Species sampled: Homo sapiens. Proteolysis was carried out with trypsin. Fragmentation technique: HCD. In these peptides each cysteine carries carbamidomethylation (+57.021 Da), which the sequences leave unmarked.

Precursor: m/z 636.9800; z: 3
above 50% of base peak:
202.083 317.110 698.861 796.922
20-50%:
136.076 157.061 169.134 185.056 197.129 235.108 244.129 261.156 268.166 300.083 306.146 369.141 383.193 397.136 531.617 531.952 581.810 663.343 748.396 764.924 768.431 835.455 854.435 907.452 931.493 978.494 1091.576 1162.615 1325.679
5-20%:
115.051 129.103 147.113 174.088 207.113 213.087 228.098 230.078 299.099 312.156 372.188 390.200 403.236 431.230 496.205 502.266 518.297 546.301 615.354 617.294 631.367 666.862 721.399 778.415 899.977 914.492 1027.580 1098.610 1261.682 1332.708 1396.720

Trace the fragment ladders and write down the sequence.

The precursor at m/z 636.9800 with charge 3+ has a neutral mass of 1907.918 Da.

The y-ion series, read from the C-terminus, with a start of 19.018 (water plus a proton):
y1 147.113: +128.095 = K
y2 261.156: +114.043 = N
y3 390.200: +129.044 = E
y4 518.297: +128.097 = K
y6 778.415: +260.118 = a gap, perhaps L/I + M(+15.99), or P + Y
y7 907.452: +129.037 = E
y8 978.494: +71.042 = A
y9 1091.576: +113.082 = L/I
y10 1162.615: +71.039 = A
y11 1325.679: +163.064 = Y
y12 1396.720: +71.041 = A
Delta mass, final y ion to intact peptide (MH+): 512.21 = an unread stretch

b series read N-terminus first; origin at a proton (1.007):
b2 202.083: +201.076 = a gap, perhaps N + S
b3 317.110: +115.027 = D

The complement of y 1396.720 lies 196.10 from b 317.110: a gap, perhaps P + V

Together the steps give (201.076 Da)D(196.10 Da)AYALAE(260.118 Da)KENK, with each open stretch written as its mass. Read L as L or I.

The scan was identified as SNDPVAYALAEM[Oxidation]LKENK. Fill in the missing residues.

201.076 = SN (calculated 201.075)
196.10 = PV (calculated 196.121)
260.118 = M[Oxidation]L (calculated 260.119)
Peptide mass: 1907.930 Da (calculated).

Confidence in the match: fairly high, 90%
Annotation: 129.103 = y1-H2O, 136.076 = immonium Y, 147.113 = y1, 169.134 = internal PV-CO, 174.088 = a2, 185.056 = b2-NH3, 197.129 = internal PV, 202.083 = b2, 207.113 = internal AY-CO, 213.087 = internal DP, 230.078 = internal ND, 235.108 = internal AY, 244.129 = y2-NH3, 261.156 = y2, 268.166 = internal PVA, 299.099 = b3-H2O, 300.083 = b3-NH3, 306.146 = internal AYA, 312.156 = internal DPV, 317.110 = b3, 372.188 = y3-H2O, 383.193 = internal DPVA, 390.200 = y3, 397.136 = b4-NH3, 431.230 = internal PVAY, 496.205 = b5-NH3, 502.266 = internal PVAYA, 518.297 = y4, 531.617 = y14+++, 531.952 = y14+++ iso1, 581.810 = y10++, 615.354 = internal PVAYAL, 663.343 = y11++, 666.862 = y12-CH4SO++, 698.861 = y12++, 748.396 = y13++, 764.924 = y14-CH4SO++, 778.415 = y6, 796.922 = y14++, 854.435 = y15++, 907.452 = y7, 914.492 = y8-CH4SO, 978.494 = y8, 1027.580 = y9-CH4SO, 1091.576 = y9, 1098.610 = y10-CH4SO, 1162.615 = y10, 1261.682 = y11-CH4SO, 1325.679 = y11, 1332.708 = y12-CH4SO, 1396.720 = y12